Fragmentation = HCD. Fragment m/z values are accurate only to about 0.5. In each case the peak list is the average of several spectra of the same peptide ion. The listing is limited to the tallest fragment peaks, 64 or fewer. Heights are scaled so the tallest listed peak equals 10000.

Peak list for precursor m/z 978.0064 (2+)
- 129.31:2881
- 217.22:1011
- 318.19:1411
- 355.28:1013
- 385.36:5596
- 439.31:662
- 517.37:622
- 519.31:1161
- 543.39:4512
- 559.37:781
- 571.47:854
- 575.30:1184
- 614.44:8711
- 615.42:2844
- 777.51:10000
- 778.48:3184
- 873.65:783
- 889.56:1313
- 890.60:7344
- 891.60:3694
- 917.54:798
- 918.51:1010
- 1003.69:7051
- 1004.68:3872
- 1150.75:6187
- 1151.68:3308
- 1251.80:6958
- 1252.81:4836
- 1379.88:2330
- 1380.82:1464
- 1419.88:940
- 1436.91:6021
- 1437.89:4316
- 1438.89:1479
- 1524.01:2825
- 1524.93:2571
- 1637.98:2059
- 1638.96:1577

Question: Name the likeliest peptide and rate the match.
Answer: LGM(+15.99)NSGQTFLLYASAPIR
Certainty: 0.99
Next best: none close

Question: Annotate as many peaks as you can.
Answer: b3 at 318.19, y3 at 385.36, y4-NH3 at 439.31, b5 at 519.31, y5 at 543.39, b6-NH3 at 559.37, y6 at 614.44, y6 13C at 615.42, y7 at 777.51, y7 13C at 778.48, y8-NH3 at 873.65, y8 at 890.60, y8 13C at 891.60, y9 at 1003.69, y9 13C at 1004.68, y10 at 1150.75, y10 13C at 1151.68, y11 at 1251.80, y11 13C at 1252.81, y12 at 1379.88, y12 13C at 1380.82, y13-NH3 at 1419.88, y13 at 1436.91, y13 13C at 1437.89, y14 at 1524.01, y14 13C at 1524.93, y15 at 1637.98, y15 13C at 1638.96

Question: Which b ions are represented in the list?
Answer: b3 and b5.

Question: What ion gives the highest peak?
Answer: m/z 777.51 is labelled y7, which refers to the last 7 residues (YASAPIR), charge 1+.

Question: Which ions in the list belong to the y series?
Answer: y3, y5, y6, y7, y8, y9, y10, y11, y12, y13, y14 and y15.